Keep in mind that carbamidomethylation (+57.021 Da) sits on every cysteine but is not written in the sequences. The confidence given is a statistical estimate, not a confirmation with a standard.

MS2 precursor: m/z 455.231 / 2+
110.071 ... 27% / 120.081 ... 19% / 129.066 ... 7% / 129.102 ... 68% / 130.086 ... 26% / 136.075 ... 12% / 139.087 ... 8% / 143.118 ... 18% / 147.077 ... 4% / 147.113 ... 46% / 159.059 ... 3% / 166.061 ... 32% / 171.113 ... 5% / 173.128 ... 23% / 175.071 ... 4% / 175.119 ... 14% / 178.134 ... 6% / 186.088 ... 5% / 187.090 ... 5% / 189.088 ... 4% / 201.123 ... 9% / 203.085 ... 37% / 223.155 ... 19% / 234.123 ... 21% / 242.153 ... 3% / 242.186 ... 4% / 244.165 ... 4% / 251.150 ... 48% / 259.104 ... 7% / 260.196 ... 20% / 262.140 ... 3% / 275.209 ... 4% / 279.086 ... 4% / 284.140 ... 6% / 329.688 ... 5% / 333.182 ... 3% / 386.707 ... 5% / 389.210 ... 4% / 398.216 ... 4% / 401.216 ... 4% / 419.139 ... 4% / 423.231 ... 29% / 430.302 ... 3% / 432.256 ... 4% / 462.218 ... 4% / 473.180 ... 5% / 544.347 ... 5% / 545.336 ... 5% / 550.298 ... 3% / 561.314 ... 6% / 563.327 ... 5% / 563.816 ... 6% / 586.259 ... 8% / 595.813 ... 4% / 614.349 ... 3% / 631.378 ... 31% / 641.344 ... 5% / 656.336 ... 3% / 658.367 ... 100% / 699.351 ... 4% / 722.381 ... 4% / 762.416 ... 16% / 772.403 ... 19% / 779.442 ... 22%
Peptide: M[Oxidation]MSNGILK (prob. 0.98)
Modifications: oxidation on M1
Theoretical neutral mass: 908.4460 Da
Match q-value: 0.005
Observed mass: 908.447 Da
Order not shown by the fragments: G5-I6
Ions assigned: y_1-H2O = 129.102, y_1 = 147.113, y_6 = 631.378, parent-CH4SO++ = 423.231, y_1-NH3 = 130.086, y_2 = 260.196, y_7 = 762.416, b_5-CH4SO = 473.180, y_5 = 544.347, b_7-CH4SO = 699.351, y_2-H2O = 242.186, b_2 = 279.086, y_4 = 430.302, y_6-NH3 = 614.349

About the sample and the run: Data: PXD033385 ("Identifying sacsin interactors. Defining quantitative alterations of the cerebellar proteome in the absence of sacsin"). The study's record names Homo sapiens and Mus musculus. Recorded for this sample: strain: C57BL/6; material: cerebellum; genotype: Sacs knockout; extract: whole tissue lysate (8 M urea); method: Orbitrap Exploris 480. For digestion, trypsin was used. How were the ions fragmented? By HCD.